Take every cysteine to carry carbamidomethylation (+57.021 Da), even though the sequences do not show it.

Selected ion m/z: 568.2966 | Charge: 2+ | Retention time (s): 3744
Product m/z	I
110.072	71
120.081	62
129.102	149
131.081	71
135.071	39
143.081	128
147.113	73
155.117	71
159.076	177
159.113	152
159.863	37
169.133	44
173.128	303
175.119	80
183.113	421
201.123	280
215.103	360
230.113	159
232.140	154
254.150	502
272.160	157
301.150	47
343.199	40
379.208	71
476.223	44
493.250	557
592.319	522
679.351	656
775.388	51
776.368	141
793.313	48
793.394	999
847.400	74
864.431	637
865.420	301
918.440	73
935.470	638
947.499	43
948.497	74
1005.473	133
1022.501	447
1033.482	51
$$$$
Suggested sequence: LSAANSVNFGR
Certainty: confident
Other possibilities: none
Molecular formula: C48H78N16O16 | Matched intensity: 83% | Bond coverage: 10 of 10 | Protein match: Threonine synthase (thrC, B9L5S6) | Location: 224-234 | Precursor neutral mass: 1134.579 Da | Order not fixed by the main ion series: none
Identified fragments: 120.081 is imm. F; 131.081 is internal SA-CO; 143.081 is internal AA; 159.076 is internal SA; 173.128 is a(2); 175.119 is y(1); 183.113 is b(2)-H2O; 201.123 is b(2); 230.113 is internal SAA; 232.140 is y(2); 254.150 is b(3)-H2O; 272.160 is b(3); 301.150 is internal NSV; 343.199 is b(4); 379.208 is y(3); 476.223 is y(4)-NH3; 493.250 is y(4); 592.319 is y(5); 679.351 is y(6); 775.388 is y(7)-H2O; 776.368 is y(7)-NH3; 793.394 is y(7); 847.400 is y(8)-NH3; 864.431 is y(8); 918.440 is y(9)-NH3; 935.470 is y(9); 1005.473 is y(10)-NH3; 1022.501 is y(10)

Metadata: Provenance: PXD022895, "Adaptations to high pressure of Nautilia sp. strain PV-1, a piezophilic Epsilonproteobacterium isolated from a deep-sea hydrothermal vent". Biological source: Nautilia sp. PV-1. Digested with trypsin. Run on Q Exactive HF.